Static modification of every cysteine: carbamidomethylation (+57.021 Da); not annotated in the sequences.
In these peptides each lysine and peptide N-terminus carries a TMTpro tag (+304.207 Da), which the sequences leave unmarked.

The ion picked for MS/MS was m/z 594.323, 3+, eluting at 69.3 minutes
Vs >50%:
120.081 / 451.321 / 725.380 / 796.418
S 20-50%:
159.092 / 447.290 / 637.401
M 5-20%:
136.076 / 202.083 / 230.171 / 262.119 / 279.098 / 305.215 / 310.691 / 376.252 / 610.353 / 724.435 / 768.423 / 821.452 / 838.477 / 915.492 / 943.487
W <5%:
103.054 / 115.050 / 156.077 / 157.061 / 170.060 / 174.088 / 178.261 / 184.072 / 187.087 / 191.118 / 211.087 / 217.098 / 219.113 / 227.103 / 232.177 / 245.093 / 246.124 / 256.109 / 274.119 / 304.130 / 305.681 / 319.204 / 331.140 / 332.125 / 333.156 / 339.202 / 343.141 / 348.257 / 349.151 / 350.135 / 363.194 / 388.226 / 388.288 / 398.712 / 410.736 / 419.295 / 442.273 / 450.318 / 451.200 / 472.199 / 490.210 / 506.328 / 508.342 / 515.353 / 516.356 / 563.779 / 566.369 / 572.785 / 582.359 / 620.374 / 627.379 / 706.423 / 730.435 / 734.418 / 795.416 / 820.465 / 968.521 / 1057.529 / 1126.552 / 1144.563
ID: AAYDAFNSWK, almost certain
Mods: only the fixed ones | Chemical formula: C71[13C]14H123N15[15N]4O22 | Bonds covered: 9 of 9 | Protein's organism: Mus musculus | Neutral mass: 1779.947 Da
Peaks accounted for:
- y_1+, 451.321
- b_4+, 725.380
- b_5+, 796.418
- imm F, 120.081
- y_2+, 637.401
- b_2+, 447.290
- imm W, 159.092
- b_1+, 376.252
- y_3+, 724.435
- b_3+, 610.353
- b_6+, 943.487
- y_2-NH3++, 310.691
- imm Y, 136.076
- internal FN, 262.119
- y_4-NH3+, 821.452
- y_4+, 838.477
- whole tag, 305.215
- internal YD, 279.098
- internal NS, 202.083
- a_5+, 768.423
- a_6+, 915.492
- internal SW-CO, 246.124
- internal AYD, 350.135
- internal NS-CO, 174.088
- b_8-H2O+, 1126.552
- a_3+, 582.359
- b_7+, 1057.529
- a_1+, 348.257
- internal AF-CO, 191.118
- y_4-H2O+, 820.465
- y_3-H2O+, 706.423
- internal SW, 274.119
- internal FNS-H2O, 331.140
- y_2-NH3+, 620.374
- a_2+, 419.295
- y_2++, 319.204
- internal NS-H2O, 184.072
- y_4-H2O++, 410.736
- b_8+, 1144.563
- y_5-NH3+, 968.521
- internal AF, 219.113
- internal FNS, 349.151
- internal SW-H2O, 256.109
- internal AFN, 333.156

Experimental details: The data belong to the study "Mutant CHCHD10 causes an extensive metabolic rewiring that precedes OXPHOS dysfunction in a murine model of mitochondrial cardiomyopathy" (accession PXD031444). Source species: Mus musculus. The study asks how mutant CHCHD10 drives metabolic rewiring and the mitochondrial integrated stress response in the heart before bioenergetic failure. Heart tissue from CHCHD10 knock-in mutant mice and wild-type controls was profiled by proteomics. The protease here was trypsin. Fragment spectra were generated by HCD and measured on Orbitrap Fusion Lumos.